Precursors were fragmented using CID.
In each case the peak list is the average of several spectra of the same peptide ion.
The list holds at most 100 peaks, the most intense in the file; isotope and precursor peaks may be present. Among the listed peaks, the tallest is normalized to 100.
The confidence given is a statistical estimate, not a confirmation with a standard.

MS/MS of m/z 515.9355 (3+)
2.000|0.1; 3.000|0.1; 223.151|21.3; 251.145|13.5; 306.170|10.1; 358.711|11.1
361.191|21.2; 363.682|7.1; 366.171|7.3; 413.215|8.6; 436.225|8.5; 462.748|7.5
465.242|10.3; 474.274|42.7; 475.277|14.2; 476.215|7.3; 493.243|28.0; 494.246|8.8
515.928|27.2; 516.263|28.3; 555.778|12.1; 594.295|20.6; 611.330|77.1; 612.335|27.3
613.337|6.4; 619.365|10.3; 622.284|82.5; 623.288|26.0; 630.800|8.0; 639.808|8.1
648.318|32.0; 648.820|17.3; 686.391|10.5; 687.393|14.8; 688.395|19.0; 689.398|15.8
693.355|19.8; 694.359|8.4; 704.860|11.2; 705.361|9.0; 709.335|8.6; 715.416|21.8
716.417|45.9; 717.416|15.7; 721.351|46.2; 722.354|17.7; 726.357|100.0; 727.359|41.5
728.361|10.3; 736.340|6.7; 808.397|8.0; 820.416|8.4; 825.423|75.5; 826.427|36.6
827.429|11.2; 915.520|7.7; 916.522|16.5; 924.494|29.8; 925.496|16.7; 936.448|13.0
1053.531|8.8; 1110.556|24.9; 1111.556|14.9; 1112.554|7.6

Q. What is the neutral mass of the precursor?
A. Multiplying (m/z − 1.00728) by 3 gives a neutral mass of 1544.785 Da.

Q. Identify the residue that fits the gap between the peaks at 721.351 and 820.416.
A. Taking the difference yields 99.065, in agreement with valine (V), residue mass 99.068.

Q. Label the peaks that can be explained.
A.
| m/z | ion |
|---|---|
| 223.151 | a(2) |
| 251.145 | b(2) |
| 306.170 | y(4)^2+ |
| 361.191 | y(2) |
| 363.682 | y(5)^2+ |
| 366.171 | internal DHL |
| 413.215 | y(6)^2+ |
| 436.225 | b(4) |
| 462.748 | y(7)^2+ |
| 465.242 | a(5) |
| 474.274 | y(3) |
| 475.277 | y(3) iso1 |
| 476.215 | b(5)-NH3 |
| 493.243 | b(5) |
| 494.246 | b(5) iso1 |
| 515.928 | precursor^3+ |
| 516.263 | precursor^3+ iso1 |
| 555.778 | y(9)^2+ |
| 594.295 | a(6) |
| 611.330 | y(4) |
| 612.335 | y(4) iso1 |
| 613.337 | y(4) iso2 |
| 622.284 | b(6) |
| 623.288 | b(6) iso1 |
| 639.808 | y(11)-NH3^2+ |
| 648.318 | y(11)^2+ |
| 648.820 | y(11)^2+ iso1 |
| 693.355 | a(7) |
| 694.359 | a(7) iso1 |
| 704.860 | y(12)^2+ |
| 705.361 | y(12)^2+ iso1 |
| 709.335 | y(5)-NH3 |
| 721.351 | b(7) |
| 722.354 | b(7) iso1 |
| 726.357 | y(5) |
| 727.359 | y(5) iso1 |
| 728.361 | y(5) iso2 |
| 808.397 | y(6)-NH3 |
| 820.416 | b(8) |
| 825.423 | y(6) |
| 826.427 | y(6) iso1 |
| 827.429 | y(6) iso2 |
| 924.494 | y(7) |
| 925.496 | y(7) iso1 |
| 1053.531 | y(8) |
| 1110.556 | y(9) |
| 1111.556 | y(9) iso1 |
| 1112.554 | y(9) iso2 |

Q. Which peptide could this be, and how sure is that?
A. HIGQGEVVDHLWR, confident, 99%

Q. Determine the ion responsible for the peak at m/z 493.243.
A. m/z 493.243 represents b(5), namely the first 5 residues (HIGQG), charge 1+.

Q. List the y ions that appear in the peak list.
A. y2, y3, y4, y5, y6, y7, y8, y9, y11 and y12.

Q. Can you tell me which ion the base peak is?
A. The ion at m/z 726.357 is y(5), corresponding to the last 5 residues (DHLWR), charge 1+.

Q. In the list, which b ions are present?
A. b2, b4, b5, b6, b7 and b8.